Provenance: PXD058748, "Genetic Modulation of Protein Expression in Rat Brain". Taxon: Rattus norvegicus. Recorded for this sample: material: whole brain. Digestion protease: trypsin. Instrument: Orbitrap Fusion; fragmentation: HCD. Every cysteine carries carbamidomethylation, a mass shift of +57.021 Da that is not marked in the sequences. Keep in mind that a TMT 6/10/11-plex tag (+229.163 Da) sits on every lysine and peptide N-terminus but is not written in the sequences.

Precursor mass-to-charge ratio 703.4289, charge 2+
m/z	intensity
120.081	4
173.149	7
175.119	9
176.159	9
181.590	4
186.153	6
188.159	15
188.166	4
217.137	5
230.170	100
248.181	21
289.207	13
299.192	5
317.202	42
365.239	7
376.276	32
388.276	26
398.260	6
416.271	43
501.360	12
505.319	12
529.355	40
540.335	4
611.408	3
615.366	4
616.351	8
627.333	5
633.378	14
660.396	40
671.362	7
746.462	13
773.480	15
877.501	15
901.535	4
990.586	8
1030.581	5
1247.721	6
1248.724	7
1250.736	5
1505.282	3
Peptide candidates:
1. SVIMLQEK (0.99)
PTMs: only the fixed ones
Formula: C57[13C]8H114N12[15N]2O17S
Error: +1.2 ppm
Bonds covered: 7 of 7
From protein: CRK SH3-binding GNRP (Rapgef1, F1M8L9)
Position in protein: 1074-1081
Protein's organism: Rattus norvegicus
Measured neutral mass: 1404.843 Da
Ions assigned: 230.170 cleaved tag, 289.207 a1, 317.202 b1, 376.276 y1, 388.276 a2, 398.260 b2-H2O, 416.271 b2, 501.360 a3, 505.319 y2, 529.355 b3, 615.366 y3-H2O, 616.351 y3-NH3, 633.378 y3, 660.396 b4, 746.462 y4, 773.480 b5, 877.501 y5, 901.535 b6, 990.586 y6, 1030.581 b7